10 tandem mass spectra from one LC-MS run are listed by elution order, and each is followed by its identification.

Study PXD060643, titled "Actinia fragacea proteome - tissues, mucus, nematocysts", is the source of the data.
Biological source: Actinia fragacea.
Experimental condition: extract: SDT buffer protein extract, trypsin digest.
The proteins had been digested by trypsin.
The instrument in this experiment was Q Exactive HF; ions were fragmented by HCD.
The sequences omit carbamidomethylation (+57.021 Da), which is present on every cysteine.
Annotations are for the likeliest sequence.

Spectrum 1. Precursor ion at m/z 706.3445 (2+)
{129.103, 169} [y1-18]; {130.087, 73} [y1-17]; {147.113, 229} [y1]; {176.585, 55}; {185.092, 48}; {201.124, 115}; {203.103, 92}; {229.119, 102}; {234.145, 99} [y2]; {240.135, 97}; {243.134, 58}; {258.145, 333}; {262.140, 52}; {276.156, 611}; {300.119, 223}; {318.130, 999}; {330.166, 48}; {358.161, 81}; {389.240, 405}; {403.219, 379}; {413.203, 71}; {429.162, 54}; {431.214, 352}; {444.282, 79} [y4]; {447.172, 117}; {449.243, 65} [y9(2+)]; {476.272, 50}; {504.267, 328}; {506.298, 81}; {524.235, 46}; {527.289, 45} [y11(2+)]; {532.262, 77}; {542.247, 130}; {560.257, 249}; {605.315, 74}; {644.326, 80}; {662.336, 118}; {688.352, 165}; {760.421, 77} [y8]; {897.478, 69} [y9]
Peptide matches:
  AGDDGVHGASTPLSK: fairly confident
Matched intensity: 14% | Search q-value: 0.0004 | Protein: Ragulator complex protein LAMTOR1 (LOC116292594, A0A6P8HHC1) | Precursor neutral mass: 1410.674 Da

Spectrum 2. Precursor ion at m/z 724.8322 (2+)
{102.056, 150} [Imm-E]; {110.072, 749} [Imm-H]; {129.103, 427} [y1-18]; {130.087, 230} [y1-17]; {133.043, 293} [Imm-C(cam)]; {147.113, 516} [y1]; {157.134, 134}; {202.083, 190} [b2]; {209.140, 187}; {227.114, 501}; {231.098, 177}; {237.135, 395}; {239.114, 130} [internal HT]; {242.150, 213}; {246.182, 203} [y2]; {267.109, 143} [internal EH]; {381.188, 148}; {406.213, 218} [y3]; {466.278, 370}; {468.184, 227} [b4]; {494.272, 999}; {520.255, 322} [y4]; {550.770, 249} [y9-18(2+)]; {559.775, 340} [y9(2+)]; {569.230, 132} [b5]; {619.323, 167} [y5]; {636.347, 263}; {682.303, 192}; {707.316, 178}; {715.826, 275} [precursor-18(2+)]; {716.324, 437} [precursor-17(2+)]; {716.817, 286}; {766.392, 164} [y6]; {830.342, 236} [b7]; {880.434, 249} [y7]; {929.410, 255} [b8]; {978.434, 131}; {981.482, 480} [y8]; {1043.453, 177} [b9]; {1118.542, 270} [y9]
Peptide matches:
  NSEHTNFVNCVK: confident
Matched intensity: 63% | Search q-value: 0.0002 | Protein: Actin-interacting protein 1 (LOC116298675, A0A6P8ICY5) | Precursor neutral mass: 1447.650 Da

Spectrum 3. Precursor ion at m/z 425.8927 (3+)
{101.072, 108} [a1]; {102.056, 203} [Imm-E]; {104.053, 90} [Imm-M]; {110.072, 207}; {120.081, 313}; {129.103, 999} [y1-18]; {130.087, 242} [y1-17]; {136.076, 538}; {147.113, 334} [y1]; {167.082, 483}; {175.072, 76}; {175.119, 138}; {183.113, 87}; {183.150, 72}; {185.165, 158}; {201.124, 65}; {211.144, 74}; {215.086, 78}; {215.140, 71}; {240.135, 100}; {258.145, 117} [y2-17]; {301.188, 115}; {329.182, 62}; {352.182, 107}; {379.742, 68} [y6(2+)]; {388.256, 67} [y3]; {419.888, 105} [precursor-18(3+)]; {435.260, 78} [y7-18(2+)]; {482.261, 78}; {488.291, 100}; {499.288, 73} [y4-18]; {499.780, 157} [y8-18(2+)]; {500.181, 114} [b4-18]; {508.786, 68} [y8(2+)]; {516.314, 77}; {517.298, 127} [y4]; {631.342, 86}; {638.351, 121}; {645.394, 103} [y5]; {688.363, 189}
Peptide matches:
  QMEELKELQK: confident
Matched intensity: 47% | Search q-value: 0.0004 | Protein: Nesprin-1-like (LOC116308019, A0A6P8J3K3) | Precursor neutral mass: 1274.656 Da

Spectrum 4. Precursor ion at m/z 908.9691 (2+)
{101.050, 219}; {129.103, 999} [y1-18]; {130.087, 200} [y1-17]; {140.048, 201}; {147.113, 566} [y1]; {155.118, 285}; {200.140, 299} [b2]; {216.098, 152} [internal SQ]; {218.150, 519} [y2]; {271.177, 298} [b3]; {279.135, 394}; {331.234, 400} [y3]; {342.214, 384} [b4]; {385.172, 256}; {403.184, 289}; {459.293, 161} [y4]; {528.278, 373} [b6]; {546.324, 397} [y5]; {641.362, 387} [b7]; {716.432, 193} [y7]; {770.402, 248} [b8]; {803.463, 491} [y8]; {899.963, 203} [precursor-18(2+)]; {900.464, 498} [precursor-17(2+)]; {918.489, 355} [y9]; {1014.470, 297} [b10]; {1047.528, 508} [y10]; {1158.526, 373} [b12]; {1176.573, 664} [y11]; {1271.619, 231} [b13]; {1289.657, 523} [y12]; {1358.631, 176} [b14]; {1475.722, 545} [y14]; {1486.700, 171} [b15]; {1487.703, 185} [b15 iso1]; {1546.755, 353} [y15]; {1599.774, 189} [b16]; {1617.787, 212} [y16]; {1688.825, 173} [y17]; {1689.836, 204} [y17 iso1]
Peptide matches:
  KAAAGELEEDSGLSQLAK: confident
Matched intensity: 88% | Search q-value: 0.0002 | Protein: EF-hand domain-containing protein D2-like (LOC116296524, A0A6P8HVH6) | Precursor neutral mass: 1815.924 Da

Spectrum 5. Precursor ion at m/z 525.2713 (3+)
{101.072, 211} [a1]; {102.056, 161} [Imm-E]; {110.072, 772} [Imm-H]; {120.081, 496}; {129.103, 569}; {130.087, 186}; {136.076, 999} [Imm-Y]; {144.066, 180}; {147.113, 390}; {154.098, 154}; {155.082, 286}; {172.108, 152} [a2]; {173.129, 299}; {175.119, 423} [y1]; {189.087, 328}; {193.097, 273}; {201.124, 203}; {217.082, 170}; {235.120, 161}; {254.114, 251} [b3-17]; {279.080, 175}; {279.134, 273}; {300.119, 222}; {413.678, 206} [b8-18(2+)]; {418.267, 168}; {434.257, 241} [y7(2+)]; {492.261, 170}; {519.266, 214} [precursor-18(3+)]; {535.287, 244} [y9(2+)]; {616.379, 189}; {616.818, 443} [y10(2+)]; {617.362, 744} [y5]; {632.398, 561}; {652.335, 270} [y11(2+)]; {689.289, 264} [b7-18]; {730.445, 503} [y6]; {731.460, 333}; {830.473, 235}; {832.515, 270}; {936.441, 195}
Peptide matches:
  QAAAYSDHLTEVLR: confident
Matched intensity: 48% | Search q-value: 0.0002 | Protein: MICOS complex subunit MIC60 (LOC116307369, A0A6P8J1K4) | Precursor neutral mass: 1572.792 Da

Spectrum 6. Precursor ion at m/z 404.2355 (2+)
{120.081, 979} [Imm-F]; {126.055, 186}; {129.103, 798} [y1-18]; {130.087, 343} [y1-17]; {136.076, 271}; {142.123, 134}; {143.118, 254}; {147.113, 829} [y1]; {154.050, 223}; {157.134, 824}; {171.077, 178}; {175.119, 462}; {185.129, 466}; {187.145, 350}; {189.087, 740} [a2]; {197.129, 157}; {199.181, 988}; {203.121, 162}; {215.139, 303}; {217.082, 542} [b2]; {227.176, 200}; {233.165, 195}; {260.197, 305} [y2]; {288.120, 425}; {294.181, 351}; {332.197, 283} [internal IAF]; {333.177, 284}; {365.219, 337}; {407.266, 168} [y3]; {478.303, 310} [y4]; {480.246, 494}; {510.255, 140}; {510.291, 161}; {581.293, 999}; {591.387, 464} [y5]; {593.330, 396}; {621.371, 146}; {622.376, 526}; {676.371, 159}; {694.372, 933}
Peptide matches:
  SEIAFLK: fairly confident
Matched intensity: 35% | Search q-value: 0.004 | Protein: Rab GTPase-binding effector protein 1-like (LOC116288885, A0A6P8HGA1) | Precursor neutral mass: 806.456 Da

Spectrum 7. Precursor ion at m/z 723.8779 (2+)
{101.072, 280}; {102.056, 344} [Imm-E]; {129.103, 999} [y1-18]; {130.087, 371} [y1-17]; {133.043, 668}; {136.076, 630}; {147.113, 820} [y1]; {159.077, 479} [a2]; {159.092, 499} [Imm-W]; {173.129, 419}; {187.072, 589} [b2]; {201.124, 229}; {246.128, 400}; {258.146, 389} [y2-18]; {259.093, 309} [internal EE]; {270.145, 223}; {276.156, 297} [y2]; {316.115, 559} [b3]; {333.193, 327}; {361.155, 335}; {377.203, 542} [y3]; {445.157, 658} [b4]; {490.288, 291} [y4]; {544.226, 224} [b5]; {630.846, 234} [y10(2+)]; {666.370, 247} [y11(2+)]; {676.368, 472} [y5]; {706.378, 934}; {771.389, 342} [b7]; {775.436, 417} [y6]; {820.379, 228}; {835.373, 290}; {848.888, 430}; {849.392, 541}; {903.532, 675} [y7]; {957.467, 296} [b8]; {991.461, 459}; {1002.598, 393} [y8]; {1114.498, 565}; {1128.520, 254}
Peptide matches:
  DAEEVKVWITEK: confident
Matched intensity: 59% | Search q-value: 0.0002 | Protein: Spectrin alpha chain, non-erythrocytic 1-like (LOC116308157, A0A6P8J9G7) | Precursor neutral mass: 1445.741 Da

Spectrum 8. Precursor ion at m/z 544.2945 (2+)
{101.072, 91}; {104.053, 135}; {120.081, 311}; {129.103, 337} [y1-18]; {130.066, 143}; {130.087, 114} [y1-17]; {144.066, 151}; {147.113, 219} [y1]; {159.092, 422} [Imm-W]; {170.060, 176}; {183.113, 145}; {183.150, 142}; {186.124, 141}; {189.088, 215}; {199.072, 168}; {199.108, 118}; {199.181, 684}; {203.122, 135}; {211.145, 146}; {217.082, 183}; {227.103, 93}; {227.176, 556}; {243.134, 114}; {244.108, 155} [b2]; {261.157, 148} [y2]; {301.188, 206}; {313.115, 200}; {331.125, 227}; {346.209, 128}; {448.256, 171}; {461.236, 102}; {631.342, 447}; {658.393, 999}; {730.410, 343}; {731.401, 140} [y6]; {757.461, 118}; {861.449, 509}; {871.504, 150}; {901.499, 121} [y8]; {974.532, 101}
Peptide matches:
  WGLIEVENK: fairly confident
Matched intensity: 18% | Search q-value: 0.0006 | Protein: Neuronal-specific septin-3-like isoform X1 (LOC116302183, A0A6P8IKI7) | Precursor neutral mass: 1086.574 Da

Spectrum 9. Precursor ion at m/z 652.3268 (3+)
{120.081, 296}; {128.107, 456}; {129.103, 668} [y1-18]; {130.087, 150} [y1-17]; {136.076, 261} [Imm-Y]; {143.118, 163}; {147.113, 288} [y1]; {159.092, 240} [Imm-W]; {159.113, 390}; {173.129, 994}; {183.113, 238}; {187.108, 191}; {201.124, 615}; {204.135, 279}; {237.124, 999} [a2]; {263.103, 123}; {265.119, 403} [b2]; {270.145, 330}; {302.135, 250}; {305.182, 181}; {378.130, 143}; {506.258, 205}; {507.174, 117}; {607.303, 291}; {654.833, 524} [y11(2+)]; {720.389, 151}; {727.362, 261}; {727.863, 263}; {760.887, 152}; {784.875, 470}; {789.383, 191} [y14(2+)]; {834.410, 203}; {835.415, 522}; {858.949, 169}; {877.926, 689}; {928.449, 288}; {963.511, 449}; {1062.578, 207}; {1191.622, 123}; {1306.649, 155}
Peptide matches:
  TYIGPDPPHTLSDEWVK: fairly confident
Matched intensity: 28% | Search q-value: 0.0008 | Protein: Cytochrome c oxidase subunit 4 isoform 1, mitochondrial-like (LOC116297861, A0A6P8I3G1) | Precursor neutral mass: 1953.959 Da

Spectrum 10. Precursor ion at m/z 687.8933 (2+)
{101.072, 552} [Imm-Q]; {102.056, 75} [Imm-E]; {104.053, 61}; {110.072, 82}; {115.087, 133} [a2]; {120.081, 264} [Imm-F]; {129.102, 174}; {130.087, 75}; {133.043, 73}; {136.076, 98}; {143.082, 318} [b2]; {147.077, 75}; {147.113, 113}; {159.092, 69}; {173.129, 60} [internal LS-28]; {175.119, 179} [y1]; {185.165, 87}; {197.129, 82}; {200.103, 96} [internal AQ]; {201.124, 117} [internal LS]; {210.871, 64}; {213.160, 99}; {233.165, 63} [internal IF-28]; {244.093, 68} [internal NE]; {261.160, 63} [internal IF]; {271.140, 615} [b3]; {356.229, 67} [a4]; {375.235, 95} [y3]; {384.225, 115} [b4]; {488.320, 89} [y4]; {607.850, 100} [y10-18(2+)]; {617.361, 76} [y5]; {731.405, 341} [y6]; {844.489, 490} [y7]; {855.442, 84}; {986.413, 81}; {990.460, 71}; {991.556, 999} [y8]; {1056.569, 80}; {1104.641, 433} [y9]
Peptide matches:
  AAQIFINELSLR: confident
Matched intensity: 79% | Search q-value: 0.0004 | Protein: Nuclear transcription factor Y subunit gamma (LOC116287247, A0A6P8HB86) | Precursor neutral mass: 1373.772 Da